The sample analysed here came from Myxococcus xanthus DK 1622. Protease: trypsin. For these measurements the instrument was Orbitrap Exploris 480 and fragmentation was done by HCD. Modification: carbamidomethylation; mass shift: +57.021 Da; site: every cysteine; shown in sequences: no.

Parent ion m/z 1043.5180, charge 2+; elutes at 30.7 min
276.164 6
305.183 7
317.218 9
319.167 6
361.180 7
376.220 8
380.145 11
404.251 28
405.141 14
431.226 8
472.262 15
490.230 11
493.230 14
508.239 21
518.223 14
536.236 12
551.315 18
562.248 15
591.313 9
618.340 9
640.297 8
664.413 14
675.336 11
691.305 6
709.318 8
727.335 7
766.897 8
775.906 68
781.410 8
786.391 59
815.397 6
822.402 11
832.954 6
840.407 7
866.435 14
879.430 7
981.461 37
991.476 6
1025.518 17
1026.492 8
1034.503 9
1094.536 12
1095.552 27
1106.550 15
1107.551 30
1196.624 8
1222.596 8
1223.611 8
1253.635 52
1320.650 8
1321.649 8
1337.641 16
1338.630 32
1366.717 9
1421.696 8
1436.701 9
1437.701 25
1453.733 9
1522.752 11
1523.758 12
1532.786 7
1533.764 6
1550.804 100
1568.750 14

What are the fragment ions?
305.18 is y3 | 376.22 is y4 | 405.14 is b4-H2O | 508.24 is a5 | 518.22 is b5-H2O | 536.24 is b5 | 618.34 is y6 | 766.90 is y15-H2O 2+ | 775.91 is y15 2+ | 781.41 is y7 | 815.40 is b8-H2O | 991.48 is b10 | 1034.50 is parent-H2O 2+ | 1095.55 is y10 | 1196.62 is y11 | 1253.64 is y12 | 1366.72 is y13 | 1453.73 is y14 | 1532.79 is y15-H2O | 1533.76 is y15-NH3 | 1550.80 is y15

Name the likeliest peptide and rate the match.
SYN(+0.98)GLPSIGTSNLYLEAGTK
Estimated confidence: probable

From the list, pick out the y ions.
y3, y4, y6, y7, y10, y11, y12, y13, y14 and y15.

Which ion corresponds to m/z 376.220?
Ion: y4. m/z: 376.220. Corresponds to the last 4 residues (AGTK), charge 1+.

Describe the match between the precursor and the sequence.
By calculation the m/z is 1043.5206, which means an error of -2.5 ppm.

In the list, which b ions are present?
b5 and b10.